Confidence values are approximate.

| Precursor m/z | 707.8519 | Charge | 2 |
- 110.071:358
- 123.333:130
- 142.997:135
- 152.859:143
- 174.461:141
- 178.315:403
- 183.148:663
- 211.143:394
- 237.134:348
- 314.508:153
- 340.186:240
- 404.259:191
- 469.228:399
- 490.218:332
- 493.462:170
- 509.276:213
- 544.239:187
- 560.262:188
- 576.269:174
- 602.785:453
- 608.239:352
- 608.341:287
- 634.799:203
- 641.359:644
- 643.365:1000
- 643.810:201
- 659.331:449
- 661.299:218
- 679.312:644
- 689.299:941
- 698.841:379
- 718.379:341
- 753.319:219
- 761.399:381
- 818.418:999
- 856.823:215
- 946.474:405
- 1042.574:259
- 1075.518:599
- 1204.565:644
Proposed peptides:
1) PLEEQGPMETRK [almost certain]
Modifications: none | Theoretical neutral mass: 1413.6922 Da | Mass error: -2.1 ppm | Bond coverage: 8 of 11 | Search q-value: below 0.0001 | Specificity: one end was not made by the enzyme | Order taken from the database: P7-E9, T10-R11
Peak annotations: a(2) 183.148 | b(2) 211.143 | b(3) 340.186 | y(3) 404.259 | b(4) 469.228 | y(10)++ 602.785 | b(11)++ 634.799 | y(11)++ 659.331 | prec-H2O++ 698.841 | y(6) 761.399 | y(7) 818.418 | y(8) 946.474 | y(9) 1075.518 | y(10) 1204.565

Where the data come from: The study covers Yarrowia lipolytica and Rhodotorula toruloides. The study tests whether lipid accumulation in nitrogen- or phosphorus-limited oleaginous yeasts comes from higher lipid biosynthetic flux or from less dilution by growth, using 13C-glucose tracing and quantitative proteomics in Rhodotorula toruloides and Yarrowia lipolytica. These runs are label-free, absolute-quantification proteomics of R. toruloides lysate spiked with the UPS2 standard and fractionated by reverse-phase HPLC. Sample details: strain: IFO0880; material: cells; method: label-free data-dependent acquisition, Orbitrap Fusion Lumos. Peptides were produced with trypsin as the protease. For these spectra the fragmentation method was HCD.